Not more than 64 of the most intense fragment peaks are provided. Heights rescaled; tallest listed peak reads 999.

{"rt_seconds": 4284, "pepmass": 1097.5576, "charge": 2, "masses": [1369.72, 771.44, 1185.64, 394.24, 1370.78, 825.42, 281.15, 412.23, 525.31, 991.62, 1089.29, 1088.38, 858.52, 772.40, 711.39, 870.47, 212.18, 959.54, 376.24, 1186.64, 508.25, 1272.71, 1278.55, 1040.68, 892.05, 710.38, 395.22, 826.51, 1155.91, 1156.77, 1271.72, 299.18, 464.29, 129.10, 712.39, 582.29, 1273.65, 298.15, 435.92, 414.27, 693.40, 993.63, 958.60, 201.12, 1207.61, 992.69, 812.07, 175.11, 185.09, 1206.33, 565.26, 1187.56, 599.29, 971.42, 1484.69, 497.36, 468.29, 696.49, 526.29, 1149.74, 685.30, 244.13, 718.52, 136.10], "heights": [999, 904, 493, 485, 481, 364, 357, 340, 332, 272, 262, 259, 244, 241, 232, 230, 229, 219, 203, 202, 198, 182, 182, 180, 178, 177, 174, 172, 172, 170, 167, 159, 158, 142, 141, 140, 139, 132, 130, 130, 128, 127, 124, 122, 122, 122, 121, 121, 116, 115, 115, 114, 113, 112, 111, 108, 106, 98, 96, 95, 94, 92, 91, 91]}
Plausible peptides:
1. NPSLLGQDPSPETSPPICTLK (very strong)
PTMs: none | Calculated monoisotopic mass: 2193.0987 Da | Explained intensity: 64% | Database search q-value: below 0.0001 | Protein: DENN domain-containing protein 2B (Dennd2b, Q924W7) | Observed mass: 2193.101 Da | Order not shown by the fragments: P11-E12, P15-I17, C18-K21
Peaks accounted for: 129.10 y1-H2O | 212.18 b2 | 281.15 b3-H2O | 299.18 b3 | 394.24 b4-H2O | 412.23 b4 | 464.29 y4 | 497.36 a5 | 508.25 b5-NH3 | 525.31 b5 | 526.29 b5 13C | 565.26 b6-NH3 | 582.29 b6 | 685.30 y13++ | 693.40 b7-NH3 | 710.38 b7 | 771.44 y7 | 772.40 y7 13C | 825.42 b8 | 826.51 b8 13C | 858.52 y8 | 892.05 y17++ | 959.54 y9 | 1040.68 y20++ | 1185.64 y11 | 1186.64 y11 13C | 1207.61 a12 | 1272.71 y12 | 1273.65 y12 13C | 1369.72 y13 | 1370.78 y13 13C | 1484.69 y14

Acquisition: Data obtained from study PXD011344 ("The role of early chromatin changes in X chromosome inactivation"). Organism: Mus musculus. The sample: strain: TX1072 female embryonic stem cell line or derived clone; material: embryonic stem cell nuclear extract; extract: anti-FLAG immunoprecipitation, on-bead digest. The proteins underwent trypsin digestion. Precursors were fragmented using HCD; instrument: Orbitrap Fusion. The fragment scans are low resolution (about ±0.5 m/z).